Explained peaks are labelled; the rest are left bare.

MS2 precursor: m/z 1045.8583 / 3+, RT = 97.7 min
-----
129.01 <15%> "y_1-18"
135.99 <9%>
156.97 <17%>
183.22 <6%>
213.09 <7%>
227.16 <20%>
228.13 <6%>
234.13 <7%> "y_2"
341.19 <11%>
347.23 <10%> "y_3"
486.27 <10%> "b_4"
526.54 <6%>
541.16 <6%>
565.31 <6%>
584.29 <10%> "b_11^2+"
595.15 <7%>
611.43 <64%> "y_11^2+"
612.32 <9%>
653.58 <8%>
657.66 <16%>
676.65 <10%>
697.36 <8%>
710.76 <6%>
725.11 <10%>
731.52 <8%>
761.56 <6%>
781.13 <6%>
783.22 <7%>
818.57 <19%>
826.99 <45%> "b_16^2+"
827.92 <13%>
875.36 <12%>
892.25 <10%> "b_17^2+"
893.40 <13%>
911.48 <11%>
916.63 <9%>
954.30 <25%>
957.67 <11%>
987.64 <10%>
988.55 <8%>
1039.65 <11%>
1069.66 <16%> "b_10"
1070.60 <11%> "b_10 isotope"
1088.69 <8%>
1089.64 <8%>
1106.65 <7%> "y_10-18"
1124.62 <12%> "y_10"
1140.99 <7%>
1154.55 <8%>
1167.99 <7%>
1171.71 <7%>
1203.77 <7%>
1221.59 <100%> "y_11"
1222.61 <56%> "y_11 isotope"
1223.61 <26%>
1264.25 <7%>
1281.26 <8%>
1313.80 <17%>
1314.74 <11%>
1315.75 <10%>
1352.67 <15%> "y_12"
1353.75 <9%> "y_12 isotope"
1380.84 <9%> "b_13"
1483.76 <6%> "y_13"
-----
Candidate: KLPFPLANTSPDVSQGMMPGIFNQSMLSK (probable, 90%)
Modified residues: none | Precursor error: -2.3 ppm | From protein: Ubiquitin carboxyl-terminal hydrolase 29 (Usp29, Q9ES63) | Precursor neutral mass: 3134.553 Da | Order taken from the database: K1-F4, P5-S10, D12-V13, S14-G16, G20-M26, S28-K29

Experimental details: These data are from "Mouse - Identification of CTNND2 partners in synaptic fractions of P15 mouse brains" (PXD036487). The sample is from Mus musculus. The sample: strain: Swiss; material: brain synaptic membrane fraction; time: postnatal day 15. Proteins were proteolysed with trypsin. Setup: Orbitrap Fusion, HCD. Fragments were measured at unit resolution, so match them within 0.5 m/z.